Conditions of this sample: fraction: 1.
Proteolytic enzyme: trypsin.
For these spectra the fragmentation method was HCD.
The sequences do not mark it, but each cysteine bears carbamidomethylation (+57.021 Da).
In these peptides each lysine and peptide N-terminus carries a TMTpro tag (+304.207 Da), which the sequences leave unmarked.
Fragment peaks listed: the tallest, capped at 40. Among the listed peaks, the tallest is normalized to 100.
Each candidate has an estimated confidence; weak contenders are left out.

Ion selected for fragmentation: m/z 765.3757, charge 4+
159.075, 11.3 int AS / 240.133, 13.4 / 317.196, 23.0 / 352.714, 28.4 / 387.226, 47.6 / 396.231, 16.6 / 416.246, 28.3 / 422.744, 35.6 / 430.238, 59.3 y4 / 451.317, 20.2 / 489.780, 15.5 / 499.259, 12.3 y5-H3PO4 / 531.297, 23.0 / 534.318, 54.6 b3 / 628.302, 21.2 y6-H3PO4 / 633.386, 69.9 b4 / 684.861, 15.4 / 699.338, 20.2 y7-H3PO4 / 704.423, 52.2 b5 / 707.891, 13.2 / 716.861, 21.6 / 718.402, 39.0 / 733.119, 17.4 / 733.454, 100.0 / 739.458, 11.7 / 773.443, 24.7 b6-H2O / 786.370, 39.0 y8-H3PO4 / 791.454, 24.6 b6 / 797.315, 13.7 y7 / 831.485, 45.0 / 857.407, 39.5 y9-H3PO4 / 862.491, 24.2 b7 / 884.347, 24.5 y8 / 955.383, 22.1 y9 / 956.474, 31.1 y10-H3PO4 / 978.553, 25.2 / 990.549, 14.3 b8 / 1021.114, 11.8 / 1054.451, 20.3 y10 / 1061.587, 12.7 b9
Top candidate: GTAVASAQANSTPTSVASVVASAES(ph)PASR
Estimated probability: 0.98
PTMs: phosphorylation on S25 | Precursor error: -6.6 ppm | Matched intensity: 52% | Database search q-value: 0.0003 | Precursor neutral mass: 3057.474 Da